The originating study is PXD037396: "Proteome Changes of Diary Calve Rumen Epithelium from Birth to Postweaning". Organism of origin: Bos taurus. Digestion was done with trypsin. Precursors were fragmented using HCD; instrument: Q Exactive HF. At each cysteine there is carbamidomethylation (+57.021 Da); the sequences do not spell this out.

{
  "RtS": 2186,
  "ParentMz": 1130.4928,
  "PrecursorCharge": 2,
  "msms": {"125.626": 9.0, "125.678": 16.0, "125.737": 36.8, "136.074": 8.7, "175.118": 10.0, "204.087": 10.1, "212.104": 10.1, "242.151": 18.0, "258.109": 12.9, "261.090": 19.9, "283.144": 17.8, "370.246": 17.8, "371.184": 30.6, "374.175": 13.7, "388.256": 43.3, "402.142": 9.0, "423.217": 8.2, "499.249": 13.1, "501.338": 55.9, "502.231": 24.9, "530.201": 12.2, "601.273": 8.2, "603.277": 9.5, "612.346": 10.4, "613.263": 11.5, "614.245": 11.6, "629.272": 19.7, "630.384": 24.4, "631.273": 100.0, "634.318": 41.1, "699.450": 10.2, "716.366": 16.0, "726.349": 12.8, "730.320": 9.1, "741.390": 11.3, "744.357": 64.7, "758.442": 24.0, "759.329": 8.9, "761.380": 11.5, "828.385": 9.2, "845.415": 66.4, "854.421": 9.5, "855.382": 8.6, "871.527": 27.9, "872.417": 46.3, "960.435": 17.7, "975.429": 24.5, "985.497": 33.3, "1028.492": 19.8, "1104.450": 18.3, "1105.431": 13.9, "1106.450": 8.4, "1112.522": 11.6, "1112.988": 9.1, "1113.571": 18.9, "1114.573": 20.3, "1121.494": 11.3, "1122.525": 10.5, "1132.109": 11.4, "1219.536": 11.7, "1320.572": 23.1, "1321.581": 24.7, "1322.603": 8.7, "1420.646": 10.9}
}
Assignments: 423.217 y3 | 634.318 y5 | 845.415 y7 | 960.435 y8 | 1219.536 y10 | 1320.572 y11 | 828.385 y7-NH3 | 601.273 y10-H2O²⁺ | 283.144 a2 | 1121.494 prec-NH3²⁺ | 136.074 Y immonium | 1321.581 y11 13C
Rank 1: FYPSGCQVTCVDPNPNFEK at M+1 - 0.60; or FYPSGCQ(deam)VTCVDPNPNFEK - 0.25
Deamidation and a 13C precursor both add about 1 Da.